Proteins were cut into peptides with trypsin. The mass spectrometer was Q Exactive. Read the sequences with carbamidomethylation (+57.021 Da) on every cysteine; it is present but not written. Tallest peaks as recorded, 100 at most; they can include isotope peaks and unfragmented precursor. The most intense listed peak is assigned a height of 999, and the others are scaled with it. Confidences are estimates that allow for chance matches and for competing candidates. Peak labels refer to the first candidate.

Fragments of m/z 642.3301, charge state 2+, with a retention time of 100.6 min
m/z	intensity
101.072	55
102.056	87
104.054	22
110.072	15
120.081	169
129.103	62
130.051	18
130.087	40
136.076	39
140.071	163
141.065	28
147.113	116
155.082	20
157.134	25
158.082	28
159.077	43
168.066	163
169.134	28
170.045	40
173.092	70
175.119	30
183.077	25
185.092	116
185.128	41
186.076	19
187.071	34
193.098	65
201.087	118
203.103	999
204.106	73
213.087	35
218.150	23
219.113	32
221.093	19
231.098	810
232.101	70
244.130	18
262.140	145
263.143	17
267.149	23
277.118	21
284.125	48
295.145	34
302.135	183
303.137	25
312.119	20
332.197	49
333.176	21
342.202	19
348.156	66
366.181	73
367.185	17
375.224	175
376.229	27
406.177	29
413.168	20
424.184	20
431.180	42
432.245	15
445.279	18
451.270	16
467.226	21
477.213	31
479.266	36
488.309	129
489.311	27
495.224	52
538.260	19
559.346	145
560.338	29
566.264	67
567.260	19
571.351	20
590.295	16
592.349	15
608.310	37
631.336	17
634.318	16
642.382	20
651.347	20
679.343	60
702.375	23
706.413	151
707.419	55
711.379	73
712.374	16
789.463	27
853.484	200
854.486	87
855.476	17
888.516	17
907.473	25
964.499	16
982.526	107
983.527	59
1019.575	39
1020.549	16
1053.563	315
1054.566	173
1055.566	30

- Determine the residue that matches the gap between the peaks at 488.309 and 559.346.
  The spacing comes out at 71.037. That corresponds to alanine (A), residue mass 71.037.

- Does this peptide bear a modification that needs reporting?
  No.

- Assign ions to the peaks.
  m/z 147.11: y1 +K
m/z 262.14: y2 +D
m/z 375.22: y3 +L
m/z 488.31: y4 +L
m/z 559.35: y5 +A
m/z 706.41: y6 +F
m/z 853.48: y7 +F
m/z 982.53: y8 +E
m/z 1053.56: y9 +A
m/z 231.10: b2 +TE
m/z 302.14: b3 +A
m/z 431.18: b4 +E
m/z 129.10: y1-H2O
m/z 130.09: y1-NH3
m/z 244.13: y2-H2O
m/z 213.09: b2-H2O
m/z 284.13: b3-H2O
m/z 413.17: b4-H2O
m/z 203.10: a2
m/z 157.13: AL-CO internal
m/z 173.09: EA-CO internal
m/z 183.08: EA-H2O internal
m/z 185.13: AL internal
m/z 201.09: EA internal
m/z 219.11: FA internal
m/z 267.15: FF-CO internal
m/z 277.12: EF internal
m/z 295.15: FF internal
m/z 332.20: FAL internal
m/z 342.20: LLD internal
m/z 348.16: AEF internal
m/z 366.18: FFA internal
m/z 406.18: EFF-H2O internal
m/z 424.18: EFF internal
m/z 445.28: FALL internal
m/z 479.27: FFAL internal
m/z 495.22: AEFF internal
m/z 102.06: immonium E
m/z 120.08: immonium F
m/z 204.11: a2 M+1
m/z 232.10: b2 M+1
m/z 263.14: y2 M+1
m/z 303.14: b3 M+1
m/z 367.19: FFA internal M+1
m/z 376.23: y3 M+1
m/z 489.31: y4 M+1
m/z 707.42: y6 M+1
m/z 854.49: y7 M+1
m/z 983.53: y8 M+1
m/z 1054.57: y9 M+1
m/z 1055.57: y9 M+2

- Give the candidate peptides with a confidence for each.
  TEAEFFALLDK, 99%

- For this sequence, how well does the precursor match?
  Referenced to the computed m/z of 642.3295, the error is +0.9 ppm.

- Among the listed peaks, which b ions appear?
  b2, b3 and b4.

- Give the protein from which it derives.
  Probable sugar-binding periplasmic protein (Pden_2472, A1B4W5), residues 157 to 167.

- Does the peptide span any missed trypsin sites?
  It has none.